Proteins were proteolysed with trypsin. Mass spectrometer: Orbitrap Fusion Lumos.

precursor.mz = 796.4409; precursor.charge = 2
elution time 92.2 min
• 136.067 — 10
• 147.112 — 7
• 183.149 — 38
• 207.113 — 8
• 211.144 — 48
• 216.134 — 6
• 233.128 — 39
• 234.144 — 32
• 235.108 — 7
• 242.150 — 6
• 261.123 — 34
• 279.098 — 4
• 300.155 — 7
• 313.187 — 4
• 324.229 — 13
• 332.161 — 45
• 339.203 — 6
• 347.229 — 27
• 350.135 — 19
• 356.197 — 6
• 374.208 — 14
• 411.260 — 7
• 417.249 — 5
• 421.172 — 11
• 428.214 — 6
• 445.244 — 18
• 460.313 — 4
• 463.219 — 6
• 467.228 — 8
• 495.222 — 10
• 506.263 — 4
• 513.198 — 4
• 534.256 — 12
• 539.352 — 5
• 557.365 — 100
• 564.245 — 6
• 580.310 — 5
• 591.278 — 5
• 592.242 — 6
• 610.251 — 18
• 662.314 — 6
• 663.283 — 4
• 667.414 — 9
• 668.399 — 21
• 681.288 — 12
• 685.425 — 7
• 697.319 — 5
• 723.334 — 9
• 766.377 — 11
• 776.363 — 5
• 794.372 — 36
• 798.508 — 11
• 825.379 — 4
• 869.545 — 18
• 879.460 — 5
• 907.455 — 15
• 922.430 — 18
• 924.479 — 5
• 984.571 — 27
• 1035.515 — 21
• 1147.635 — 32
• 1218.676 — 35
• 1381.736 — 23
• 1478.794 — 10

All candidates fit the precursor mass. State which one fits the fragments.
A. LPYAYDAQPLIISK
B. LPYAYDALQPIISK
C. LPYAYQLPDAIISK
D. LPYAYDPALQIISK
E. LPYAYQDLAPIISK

Answer: B

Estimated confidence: 0.99
What each peak is: 147.112 y1; 183.149 a2; 207.113 int YA-CO; 211.144 b2; 216.134 y2-H2O; 233.128 int PY-CO; 234.144 y2; 235.108 int YA; 242.150 int LQ; 261.123 int PY; 279.098 int YD; 300.155 int DAL; 313.187 int ALQ; 324.229 int PII; 332.161 int PYA; 339.203 int LQP; 347.229 y3; 350.135 int AYD; 356.197 b3-H2O; 374.208 b3; 411.260 int PIIS; 417.249 a4; 421.172 int AYDA; 428.214 int DALQ; 445.244 b4; 460.313 y4; 463.219 int YDAL; 495.222 int PYAY; 513.198 int YAYD; 539.352 y5-H2O; 557.365 y5; 610.251 int PYAYD; 667.414 y6-H2O; 668.399 y6-NH3; 681.288 int PYAYDA; 685.425 y6; 723.334 b6; 766.377 a7; 776.363 b7-H2O; 794.372 b7; 798.508 y7; 869.545 y8; 879.460 a8; 907.455 b8; 984.571 y9; 1035.515 b9; 1147.635 y10; 1218.676 y11; 1381.736 y12; 1478.794 y13